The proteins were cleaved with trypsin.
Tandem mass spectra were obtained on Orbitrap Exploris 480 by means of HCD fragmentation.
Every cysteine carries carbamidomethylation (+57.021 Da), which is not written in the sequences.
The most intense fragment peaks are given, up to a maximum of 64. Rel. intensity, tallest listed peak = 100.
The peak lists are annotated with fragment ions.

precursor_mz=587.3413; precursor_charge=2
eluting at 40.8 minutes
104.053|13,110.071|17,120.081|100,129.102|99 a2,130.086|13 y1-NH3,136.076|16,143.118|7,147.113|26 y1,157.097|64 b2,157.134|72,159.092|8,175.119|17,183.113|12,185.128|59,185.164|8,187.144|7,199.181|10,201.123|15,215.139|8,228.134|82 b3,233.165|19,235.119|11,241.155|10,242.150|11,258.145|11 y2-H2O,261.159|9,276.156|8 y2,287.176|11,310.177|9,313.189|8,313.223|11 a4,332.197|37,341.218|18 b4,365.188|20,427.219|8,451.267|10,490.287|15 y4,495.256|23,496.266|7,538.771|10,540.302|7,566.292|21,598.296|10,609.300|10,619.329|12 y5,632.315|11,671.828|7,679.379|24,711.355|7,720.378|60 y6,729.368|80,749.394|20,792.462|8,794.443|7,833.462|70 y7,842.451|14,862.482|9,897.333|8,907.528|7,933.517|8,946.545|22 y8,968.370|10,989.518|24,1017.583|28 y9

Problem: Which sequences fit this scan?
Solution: {"GVALLTETIEK": "99%"}